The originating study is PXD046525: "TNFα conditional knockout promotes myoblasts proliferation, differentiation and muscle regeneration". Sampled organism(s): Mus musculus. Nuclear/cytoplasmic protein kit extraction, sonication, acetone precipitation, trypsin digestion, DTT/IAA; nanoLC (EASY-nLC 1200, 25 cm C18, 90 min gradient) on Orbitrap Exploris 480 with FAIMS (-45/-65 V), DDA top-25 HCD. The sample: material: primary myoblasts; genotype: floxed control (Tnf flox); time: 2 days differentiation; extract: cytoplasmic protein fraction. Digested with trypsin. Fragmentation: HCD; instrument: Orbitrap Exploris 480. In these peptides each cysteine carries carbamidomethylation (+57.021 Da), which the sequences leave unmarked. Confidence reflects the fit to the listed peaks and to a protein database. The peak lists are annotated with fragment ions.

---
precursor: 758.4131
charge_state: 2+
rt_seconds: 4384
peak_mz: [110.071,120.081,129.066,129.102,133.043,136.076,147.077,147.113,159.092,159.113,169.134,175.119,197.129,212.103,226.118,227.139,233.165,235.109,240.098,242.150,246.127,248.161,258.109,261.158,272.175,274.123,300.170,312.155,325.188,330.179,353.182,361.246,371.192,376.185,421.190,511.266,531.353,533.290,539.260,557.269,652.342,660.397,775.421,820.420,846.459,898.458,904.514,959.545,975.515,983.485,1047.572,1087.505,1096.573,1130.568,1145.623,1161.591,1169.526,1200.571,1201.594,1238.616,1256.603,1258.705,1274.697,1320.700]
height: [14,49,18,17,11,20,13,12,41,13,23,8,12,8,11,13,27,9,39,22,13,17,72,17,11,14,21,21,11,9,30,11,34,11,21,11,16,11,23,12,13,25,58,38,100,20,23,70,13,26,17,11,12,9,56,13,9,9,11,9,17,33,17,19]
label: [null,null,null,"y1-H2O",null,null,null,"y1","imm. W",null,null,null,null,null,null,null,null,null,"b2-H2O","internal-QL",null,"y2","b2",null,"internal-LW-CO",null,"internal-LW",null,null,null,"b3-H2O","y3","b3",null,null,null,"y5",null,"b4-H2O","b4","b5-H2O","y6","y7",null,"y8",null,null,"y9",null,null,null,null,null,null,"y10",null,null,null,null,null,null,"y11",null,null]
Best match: EQLWLAN[Deamidated]EGLITK 0.90
Molecular formula: C69H110N16O22 | Error: +9.0 ppm | Explained intensity: 53% | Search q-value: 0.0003 | Protein: Ras GTPase-activating-like protein IQGAP1 (Iqgap1, Q9JKF1) | Protein positions: 739-751